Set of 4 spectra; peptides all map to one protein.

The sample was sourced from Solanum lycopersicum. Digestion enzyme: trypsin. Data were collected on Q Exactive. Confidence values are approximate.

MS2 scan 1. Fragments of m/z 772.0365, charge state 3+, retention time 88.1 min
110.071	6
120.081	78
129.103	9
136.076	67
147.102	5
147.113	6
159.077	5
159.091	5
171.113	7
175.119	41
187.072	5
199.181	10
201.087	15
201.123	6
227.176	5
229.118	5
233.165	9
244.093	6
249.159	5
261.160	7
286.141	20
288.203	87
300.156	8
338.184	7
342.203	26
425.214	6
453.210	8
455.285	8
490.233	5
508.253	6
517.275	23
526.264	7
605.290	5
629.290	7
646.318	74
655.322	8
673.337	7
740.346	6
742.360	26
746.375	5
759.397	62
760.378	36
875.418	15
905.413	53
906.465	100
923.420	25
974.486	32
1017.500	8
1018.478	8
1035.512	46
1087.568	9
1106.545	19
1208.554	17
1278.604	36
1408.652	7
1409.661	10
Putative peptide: SIHSTFSYLGDAEFLENDIR
Est. probability: 99%
Fragment annotation: {"110.071": "Imm-H", "120.081": "Imm-F", "136.076": "Imm-Y", "159.077": "int. DA-CO", "171.113": "int. LG", "175.119": "y1", "187.072": "int. DA", "201.087": "int. AE", "201.123": "b2", "229.118": "int. DI", "233.165": "int. FL-CO", "244.093": "int. EN", "261.160": "int. FL", "286.141": "int. LGD", "288.203": "y2", "338.184": "b3", "425.214": "b4", "453.210": "b8-H2O^2", "508.253": "b5-H2O", "517.275": "y4", "526.264": "b5", "629.290": "y5-NH3", "646.318": "y5", "655.322": "b6-H2O", "673.337": "b6", "742.360": "b7-H2O", "759.397": "y6", "905.413": "b8-H2O", "906.465": "y7", "923.420": "b8", "1017.500": "y8-H2O", "1018.478": "y8-NH3", "1035.512": "y8", "1106.545": "y9", "1208.554": "b11", "1278.604": "y11", "1408.652": "b13", "1409.661": "b13 isotope"}

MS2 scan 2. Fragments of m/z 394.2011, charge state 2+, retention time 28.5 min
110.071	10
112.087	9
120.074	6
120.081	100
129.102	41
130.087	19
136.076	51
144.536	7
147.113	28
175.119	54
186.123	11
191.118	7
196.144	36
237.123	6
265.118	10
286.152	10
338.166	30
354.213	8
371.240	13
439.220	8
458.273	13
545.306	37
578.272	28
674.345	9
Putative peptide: [+42.0106]-AESSPVR
Est. probability: 99%
Fragment annotation: {"112.087": "Imm-R-NH3", "175.119": "y1", "354.213": "y3-NH3", "371.240": "y3", "458.273": "y4", "545.306": "y5", "674.345": "y6"}

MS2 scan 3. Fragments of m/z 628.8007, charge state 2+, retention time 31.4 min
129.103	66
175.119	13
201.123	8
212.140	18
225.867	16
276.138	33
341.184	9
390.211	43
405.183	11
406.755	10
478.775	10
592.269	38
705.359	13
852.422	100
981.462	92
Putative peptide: M[+15.9949]KEFLSDSQR
Est. probability: 99%
Fragment annotation: {"175.119": "y1", "201.123": "int. LS", "212.140": "b2-CH4SO", "276.138": "b2", "341.184": "b3-CH4SO", "390.211": "y3", "405.183": "b3", "592.269": "y5", "705.359": "y6", "852.422": "y7", "981.462": "y8"}

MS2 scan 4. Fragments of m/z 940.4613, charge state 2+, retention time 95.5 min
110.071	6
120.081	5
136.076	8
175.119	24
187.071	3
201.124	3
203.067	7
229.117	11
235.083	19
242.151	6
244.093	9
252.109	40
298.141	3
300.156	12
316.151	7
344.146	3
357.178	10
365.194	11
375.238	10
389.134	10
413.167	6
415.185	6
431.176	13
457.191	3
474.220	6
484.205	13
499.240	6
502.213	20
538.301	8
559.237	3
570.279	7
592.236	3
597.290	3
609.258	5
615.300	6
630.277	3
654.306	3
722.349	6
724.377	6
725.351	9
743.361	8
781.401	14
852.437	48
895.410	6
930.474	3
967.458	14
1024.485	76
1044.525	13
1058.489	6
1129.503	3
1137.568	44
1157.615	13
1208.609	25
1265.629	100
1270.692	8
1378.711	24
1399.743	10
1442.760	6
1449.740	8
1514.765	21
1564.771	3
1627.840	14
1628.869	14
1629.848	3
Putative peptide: SDLDALGALGDAGWYSIR
Est. probability: 99%
Fragment annotation: {"136.076": "Imm-Y", "175.119": "y1", "187.071": "int. DA", "201.124": "int. SI", "203.067": "b2", "229.117": "int. DL", "242.151": "int. ALG", "244.093": "int. GDA", "298.141": "b3-H2O", "300.156": "int. LDA", "316.151": "b3", "344.146": "int. DLD", "357.178": "int. DALG", "375.238": "y3", "413.167": "b4-H2O", "415.185": "int. DLDA", "431.176": "b4", "474.220": "a5", "484.205": "b5-H2O", "502.213": "b5", "538.301": "y4", "597.290": "b6-H2O", "615.300": "b6", "654.306": "b7-H2O", "724.377": "y5", "725.351": "b8-H2O", "743.361": "b8", "781.401": "y6", "852.437": "y7", "967.458": "y8", "1024.485": "y9", "1137.568": "y10", "1208.609": "y11", "1265.629": "y12", "1378.711": "y13", "1449.740": "y14", "1564.771": "y15"}

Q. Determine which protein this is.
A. Uncharacterized protein (LOC101260931, A0A3Q7G465).

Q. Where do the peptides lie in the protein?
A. AESSPVR (2-8), MKEFLSDSQR (140-149), SIHSTFSYLGDAEFLENDIR (155-174), SDLDALGALGDAGWYSIR (177-194).

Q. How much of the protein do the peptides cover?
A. They cover 15% of the protein, 55 of its 361 residues.